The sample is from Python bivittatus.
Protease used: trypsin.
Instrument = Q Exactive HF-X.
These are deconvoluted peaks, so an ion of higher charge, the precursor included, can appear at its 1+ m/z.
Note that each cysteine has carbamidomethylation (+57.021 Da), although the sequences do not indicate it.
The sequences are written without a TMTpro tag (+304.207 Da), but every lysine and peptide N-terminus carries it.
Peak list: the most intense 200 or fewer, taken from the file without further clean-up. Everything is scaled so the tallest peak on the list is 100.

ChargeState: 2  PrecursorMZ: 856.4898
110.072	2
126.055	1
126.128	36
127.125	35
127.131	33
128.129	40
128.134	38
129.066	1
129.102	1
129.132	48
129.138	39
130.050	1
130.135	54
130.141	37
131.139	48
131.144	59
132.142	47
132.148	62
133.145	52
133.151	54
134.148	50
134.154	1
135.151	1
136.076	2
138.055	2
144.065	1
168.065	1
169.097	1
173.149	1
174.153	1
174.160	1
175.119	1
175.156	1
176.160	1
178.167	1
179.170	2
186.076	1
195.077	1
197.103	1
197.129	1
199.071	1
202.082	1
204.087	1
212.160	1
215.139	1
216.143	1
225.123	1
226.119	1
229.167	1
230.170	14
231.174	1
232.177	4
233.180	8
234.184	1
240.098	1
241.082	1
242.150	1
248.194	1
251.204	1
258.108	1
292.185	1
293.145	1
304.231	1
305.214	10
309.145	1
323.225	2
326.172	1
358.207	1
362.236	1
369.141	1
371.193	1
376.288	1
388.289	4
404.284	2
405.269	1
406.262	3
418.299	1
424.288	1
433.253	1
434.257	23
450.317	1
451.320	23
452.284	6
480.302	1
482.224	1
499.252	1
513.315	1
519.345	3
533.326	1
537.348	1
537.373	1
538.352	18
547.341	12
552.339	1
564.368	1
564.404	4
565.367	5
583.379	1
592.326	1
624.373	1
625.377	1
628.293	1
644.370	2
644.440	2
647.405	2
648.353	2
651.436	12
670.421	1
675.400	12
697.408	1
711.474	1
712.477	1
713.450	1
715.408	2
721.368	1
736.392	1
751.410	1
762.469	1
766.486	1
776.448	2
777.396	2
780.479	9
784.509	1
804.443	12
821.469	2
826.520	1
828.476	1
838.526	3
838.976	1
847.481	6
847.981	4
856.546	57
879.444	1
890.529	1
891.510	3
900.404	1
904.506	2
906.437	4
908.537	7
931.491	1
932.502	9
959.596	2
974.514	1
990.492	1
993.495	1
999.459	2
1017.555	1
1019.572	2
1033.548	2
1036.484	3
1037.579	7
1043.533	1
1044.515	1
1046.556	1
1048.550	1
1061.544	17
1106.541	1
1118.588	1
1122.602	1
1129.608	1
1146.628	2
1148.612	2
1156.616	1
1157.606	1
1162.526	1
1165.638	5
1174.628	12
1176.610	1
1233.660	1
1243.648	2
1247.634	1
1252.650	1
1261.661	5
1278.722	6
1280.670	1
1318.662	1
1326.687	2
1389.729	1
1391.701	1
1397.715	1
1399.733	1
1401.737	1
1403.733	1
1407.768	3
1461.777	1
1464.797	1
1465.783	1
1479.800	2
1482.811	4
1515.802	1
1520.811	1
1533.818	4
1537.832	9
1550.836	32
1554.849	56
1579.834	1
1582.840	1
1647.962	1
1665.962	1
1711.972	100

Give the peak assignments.
451.320  y1
538.352  y2
651.436  y3
780.479  y4
908.537  y5
1037.579  y6
1165.638  y7
1278.722  y8
434.257  b1
547.341  b2
675.400  b3
804.443  b4
932.502  b5
1061.544  b6
1174.628  b7
1261.661  b8
762.469  y4-18
890.529  y5-18
891.510  y5-17
1019.572  y6-18
1148.612  y7-17
1043.533  b6-18
1044.515  b6-17
1156.616  b7-18
1243.648  b8-18
406.262  a1
519.345  a2
647.405  a3
776.448  a4
904.506  a5
1033.548  a6
1146.628  a7
1233.660  a8
847.481  parent-18^2
1711.972  parent
371.193  int. LQE
499.252  int. LQEQ
305.214  whole tag
126.128  reporter ion
127.125  reporter ion
127.131  reporter ion
128.129  reporter ion
128.134  reporter ion
129.132  reporter ion
129.138  reporter ion
130.135  reporter ion
130.141  reporter ion
131.139  reporter ion
131.144  reporter ion
132.142  reporter ion
132.148  reporter ion
133.145  reporter ion
133.151  reporter ion
134.148  reporter ion
134.154  reporter ion
135.151  reporter ion
847.981  parent-18^2 isotope

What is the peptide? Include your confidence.
ELQEQELSK (prob. 99%)